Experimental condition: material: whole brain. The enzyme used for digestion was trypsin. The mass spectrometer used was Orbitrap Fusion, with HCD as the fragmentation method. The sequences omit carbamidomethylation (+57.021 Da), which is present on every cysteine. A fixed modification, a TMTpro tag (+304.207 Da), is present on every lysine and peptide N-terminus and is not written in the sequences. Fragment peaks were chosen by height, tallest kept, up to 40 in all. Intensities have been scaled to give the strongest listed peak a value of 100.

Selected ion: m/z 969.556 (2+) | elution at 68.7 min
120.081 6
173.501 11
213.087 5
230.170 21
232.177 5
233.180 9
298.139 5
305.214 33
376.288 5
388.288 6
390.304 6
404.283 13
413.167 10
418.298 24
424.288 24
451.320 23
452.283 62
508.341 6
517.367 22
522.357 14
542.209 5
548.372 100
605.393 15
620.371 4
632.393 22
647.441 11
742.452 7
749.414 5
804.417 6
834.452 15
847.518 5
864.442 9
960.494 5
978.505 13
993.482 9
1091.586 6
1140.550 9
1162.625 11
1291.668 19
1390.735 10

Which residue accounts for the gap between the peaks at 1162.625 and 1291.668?
The peaks are 129.043 apart, matching glutamate (E) with residue mass 129.043.

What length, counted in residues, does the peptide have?
It contains 13 residues.

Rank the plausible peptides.
LVDSDGSLAEVPK
Confidence in the match: 0.99
Other possibilities: n/a

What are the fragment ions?
451.320 is y1; 548.372 is y2; 647.441 is y3; 847.518 is y5; 418.298 is b1; 517.367 is b2; 632.393 is b3; 834.452 is b5; 978.505 is b7; 1091.586 is b8; 1162.625 is b9; 1291.668 is b10; 1390.735 is b11; 960.494 is b7-H2O; 390.304 is a1; 305.214 is cleaved tag